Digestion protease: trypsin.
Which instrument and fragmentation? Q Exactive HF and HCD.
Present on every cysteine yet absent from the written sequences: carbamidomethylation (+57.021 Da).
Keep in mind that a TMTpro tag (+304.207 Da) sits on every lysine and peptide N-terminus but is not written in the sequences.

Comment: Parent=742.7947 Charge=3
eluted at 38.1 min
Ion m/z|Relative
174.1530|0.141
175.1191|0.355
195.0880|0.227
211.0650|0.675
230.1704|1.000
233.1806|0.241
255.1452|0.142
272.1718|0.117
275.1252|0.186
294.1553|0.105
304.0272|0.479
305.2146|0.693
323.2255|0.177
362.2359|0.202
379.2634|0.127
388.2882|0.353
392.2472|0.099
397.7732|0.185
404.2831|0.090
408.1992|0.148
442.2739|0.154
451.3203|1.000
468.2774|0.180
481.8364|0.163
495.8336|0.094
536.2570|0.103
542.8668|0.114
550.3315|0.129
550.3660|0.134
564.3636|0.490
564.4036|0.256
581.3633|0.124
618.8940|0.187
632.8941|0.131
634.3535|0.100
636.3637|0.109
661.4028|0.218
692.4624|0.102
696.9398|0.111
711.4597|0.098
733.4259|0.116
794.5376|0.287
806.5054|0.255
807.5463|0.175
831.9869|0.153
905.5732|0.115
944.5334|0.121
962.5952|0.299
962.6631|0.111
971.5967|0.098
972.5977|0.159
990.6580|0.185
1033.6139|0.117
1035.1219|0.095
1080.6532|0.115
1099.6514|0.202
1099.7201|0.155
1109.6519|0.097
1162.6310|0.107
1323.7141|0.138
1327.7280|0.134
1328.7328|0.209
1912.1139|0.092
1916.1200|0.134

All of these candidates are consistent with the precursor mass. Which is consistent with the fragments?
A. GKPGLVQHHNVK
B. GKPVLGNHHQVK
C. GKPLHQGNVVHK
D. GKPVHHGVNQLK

D; GKPVHHGVNQLK. Matched b and y ions per candidate: 4 for A, 6 for B, 4 for C and 17 for D.

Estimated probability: 99%
Fragment ions: 451.3203 [y1+], 305.2146 [tag ion], 564.3636 [b5++], 962.5952 [y6+], 794.5376 [b2+], 564.4036 [y2+], 806.5054 [y4+], 661.4028 [b7++], 362.2359 [b1+], 1099.6514 [y7+], 990.6580 [b4+], 397.7732 [b2++], 831.9869 [b10++], 408.1992 [int HGVN], 632.8941 [b6++], 550.3315 [y7++], 905.5732 [y5+], 962.6631 [a4+], 294.1553 [int HGV], 692.4624 [y3+], 495.8336 [b4++]